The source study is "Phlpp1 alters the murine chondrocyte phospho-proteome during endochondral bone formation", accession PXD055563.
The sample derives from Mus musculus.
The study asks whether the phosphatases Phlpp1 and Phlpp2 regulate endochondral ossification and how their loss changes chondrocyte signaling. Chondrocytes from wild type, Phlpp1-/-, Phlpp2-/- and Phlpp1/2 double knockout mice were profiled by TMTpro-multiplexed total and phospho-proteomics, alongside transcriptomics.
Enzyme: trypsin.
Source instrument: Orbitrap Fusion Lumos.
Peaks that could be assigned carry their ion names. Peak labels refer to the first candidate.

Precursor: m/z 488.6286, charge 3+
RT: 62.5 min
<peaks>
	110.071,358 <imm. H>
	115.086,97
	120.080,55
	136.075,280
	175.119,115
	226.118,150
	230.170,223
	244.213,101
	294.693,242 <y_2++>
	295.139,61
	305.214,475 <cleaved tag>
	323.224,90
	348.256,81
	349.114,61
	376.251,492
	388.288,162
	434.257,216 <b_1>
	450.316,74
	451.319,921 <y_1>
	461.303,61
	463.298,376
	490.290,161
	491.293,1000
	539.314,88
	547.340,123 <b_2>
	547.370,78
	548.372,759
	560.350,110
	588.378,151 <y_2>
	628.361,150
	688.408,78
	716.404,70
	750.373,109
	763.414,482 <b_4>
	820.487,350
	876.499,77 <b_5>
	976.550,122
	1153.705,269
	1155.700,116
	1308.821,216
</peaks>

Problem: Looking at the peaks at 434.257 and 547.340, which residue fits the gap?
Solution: A gap of 113.083 fits leucine or isoleucine (L/I), residue mass 113.084.

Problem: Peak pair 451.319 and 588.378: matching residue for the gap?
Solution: The difference is 137.059, which corresponds to histidine (H), residue mass 137.059.

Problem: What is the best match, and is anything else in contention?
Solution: (+304.21)-ELTDLHK(+304.21)
Est. probability: 0.99

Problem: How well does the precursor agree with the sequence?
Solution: Calc. m/z 488.6286, error -0.1 ppm.

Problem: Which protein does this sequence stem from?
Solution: TATA element modulatory factor (Tmf1, B9EKI3), residues 664 to 670.